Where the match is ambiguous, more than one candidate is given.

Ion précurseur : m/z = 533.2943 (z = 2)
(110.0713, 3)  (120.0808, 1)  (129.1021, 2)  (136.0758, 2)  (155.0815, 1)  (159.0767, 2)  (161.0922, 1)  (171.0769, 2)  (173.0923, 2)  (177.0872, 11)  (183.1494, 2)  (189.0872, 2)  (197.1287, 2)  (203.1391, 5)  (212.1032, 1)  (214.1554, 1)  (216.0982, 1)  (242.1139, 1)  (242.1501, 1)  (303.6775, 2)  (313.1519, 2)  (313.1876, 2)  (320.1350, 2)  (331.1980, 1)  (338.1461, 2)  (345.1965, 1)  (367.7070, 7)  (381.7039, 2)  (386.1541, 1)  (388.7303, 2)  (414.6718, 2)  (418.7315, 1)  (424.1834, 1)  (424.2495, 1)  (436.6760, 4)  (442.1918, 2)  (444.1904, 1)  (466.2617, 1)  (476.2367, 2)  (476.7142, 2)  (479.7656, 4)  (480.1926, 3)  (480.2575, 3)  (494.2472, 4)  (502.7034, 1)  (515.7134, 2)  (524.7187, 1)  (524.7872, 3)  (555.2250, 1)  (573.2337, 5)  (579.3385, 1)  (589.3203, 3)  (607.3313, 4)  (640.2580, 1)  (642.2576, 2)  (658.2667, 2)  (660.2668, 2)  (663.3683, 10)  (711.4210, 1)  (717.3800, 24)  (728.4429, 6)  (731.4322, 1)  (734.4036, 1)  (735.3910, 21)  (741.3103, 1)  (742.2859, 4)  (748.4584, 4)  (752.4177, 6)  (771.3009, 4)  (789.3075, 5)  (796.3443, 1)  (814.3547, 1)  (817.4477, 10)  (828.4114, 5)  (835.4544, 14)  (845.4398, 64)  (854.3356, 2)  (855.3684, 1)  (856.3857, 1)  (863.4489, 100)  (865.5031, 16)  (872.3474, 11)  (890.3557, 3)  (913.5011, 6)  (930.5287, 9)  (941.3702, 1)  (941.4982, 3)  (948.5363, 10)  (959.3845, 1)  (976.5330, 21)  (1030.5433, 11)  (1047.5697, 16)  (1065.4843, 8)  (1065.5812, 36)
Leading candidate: EAHRIQQIA
Estimated confidence: high, 99%
Molecular formula: C45H76N16O14
Monoisotopic mass: 1064.5727 Da
Precursor mass error: +1.3 ppm
Share of listed intensity explained: 62%
Bond coverage: 7 of 8
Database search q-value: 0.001
Protein match: Flotillin-2 (FLOT2, Q14254)
Protein positions: 293-301
Organism: Homo sapiens
Precursor neutral mass: 1064.574 Da
Order taken from the database: E1-A2
Annotation: imm. H at 110.0713; a2 at 173.0923; y2 at 203.1391; IQ-CO internal at 214.1554; IQ internal at 242.1501; y3-H2O at 313.1876; b3-H2O at 320.1350; y3 at 331.1980; b3 at 338.1461; b4-H2O at 476.2367; b8-H2O++ at 479.7656; b8-NH3++ at 480.2575; b4 at 494.2472; a5 at 579.3385; b5-H2O at 589.3203; b5 at 607.3313; y6-NH3 at 711.4210; b6-H2O at 717.3800; y6 at 728.4429; b6 at 735.3910; a7 at 835.4544; b7-H2O at 845.4398; b7 at 863.4489; y7 at 865.5031; a8 at 948.5363; b8 at 976.5330; precursor at 1065.5812

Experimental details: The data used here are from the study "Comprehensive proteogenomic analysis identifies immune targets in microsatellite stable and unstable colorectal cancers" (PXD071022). Origin (species): Homo sapiens. Sample details: material: primary tumor tissue (colon); clinical group: colorectal adenocarcinoma; extract: HLA class I peptides (W6/32 immunoprecipitation). The experiment did not involve protease digestion of the sample. MS instrument: Orbitrap Ascend.